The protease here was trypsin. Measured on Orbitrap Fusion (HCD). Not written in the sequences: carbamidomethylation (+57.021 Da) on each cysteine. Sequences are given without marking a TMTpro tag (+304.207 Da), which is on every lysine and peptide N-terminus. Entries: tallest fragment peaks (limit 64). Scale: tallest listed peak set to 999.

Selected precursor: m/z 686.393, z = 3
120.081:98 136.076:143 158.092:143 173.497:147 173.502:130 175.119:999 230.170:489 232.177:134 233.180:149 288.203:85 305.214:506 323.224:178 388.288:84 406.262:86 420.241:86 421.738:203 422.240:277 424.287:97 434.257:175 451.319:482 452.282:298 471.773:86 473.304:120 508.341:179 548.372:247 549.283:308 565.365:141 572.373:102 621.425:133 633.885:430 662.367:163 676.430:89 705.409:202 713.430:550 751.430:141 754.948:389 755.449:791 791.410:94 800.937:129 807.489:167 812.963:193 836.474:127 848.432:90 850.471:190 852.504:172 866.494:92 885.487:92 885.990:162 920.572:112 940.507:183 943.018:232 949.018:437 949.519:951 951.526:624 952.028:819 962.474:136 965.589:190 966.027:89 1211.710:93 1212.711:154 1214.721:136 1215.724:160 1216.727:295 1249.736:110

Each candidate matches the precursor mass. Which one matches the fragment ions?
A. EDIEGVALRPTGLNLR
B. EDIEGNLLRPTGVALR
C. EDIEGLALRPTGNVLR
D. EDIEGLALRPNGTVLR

Candidate B, EDIEGNLLRPTGVALR.

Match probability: 0.99
Ion assignments: 175.119 is y1, 288.203 is y2, 713.430 is y7, 633.885 is y12^2, 754.948 is y14^2, 434.257 is b1, 549.283 is b2, 662.367 is b3, 791.410 is b4, 848.432 is b5, 962.474 is b6, 885.487 is b14^2, 158.092 is y1-NH3, 852.504 is y8-NH3, 965.589 is y9-NH3, 1249.736 is y12-NH3, 406.262 is a1, 305.214 is tag ion, 885.990 is b14^2+i